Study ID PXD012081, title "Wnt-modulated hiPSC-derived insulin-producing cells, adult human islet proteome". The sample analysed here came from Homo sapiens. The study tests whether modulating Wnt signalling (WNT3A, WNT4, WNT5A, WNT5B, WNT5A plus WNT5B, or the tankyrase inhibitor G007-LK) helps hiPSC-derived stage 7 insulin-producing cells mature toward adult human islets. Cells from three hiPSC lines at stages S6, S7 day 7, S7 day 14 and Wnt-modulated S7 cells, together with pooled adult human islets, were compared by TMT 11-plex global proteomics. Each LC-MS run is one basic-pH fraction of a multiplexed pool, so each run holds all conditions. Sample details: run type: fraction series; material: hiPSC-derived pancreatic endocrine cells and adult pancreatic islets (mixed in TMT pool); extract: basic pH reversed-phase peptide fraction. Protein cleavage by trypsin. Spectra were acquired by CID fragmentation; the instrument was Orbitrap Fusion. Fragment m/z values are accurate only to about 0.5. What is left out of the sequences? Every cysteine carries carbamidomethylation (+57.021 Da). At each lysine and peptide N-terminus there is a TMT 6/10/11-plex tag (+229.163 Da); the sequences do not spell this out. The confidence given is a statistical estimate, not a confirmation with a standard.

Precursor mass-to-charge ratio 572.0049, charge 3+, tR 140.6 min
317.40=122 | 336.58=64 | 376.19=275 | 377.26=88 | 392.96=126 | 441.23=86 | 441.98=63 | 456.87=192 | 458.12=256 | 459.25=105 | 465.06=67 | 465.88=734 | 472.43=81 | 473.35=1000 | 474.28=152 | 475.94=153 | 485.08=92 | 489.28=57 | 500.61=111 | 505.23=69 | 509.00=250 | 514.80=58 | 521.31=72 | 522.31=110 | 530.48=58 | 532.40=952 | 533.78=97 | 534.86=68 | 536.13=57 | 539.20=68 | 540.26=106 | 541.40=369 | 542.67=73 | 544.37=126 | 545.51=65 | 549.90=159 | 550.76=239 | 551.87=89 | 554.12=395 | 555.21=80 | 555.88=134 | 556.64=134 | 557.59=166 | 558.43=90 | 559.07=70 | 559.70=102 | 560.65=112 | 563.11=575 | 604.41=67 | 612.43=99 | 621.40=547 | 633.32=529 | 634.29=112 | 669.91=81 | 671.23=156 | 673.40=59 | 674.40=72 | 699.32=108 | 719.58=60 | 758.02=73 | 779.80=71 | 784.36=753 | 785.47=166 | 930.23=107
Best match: DAALALPSLCPK (99%)
Formula: C71[13C]8H134N16[15N]2O21S
Precursor error: +1.6 ppm
Bonds covered: 6 of 11
From protein: Transcription regulator protein BACH1 (BACH1, O14867)
Protein positions: 215-226
Order not fixed by the main ion series: D1-A5, S8-L9
Fragment annotation: 473.35 = y2; 532.40 = b9-H2O++; 784.36 = b6; 465.88 = y6++; 621.40 = b10++; 633.32 = y3; 541.40 = b9++; 376.19 = y1; 785.47 = b6 isotope; 671.23 = b5; 474.28 = y2 isotope; 392.96 = b6++; 634.29 = y3 isotope; 522.31 = y7++; 612.43 = b10-H2O++; 377.26 = y1 isotope; 441.23 = b7++; 669.91 = b11++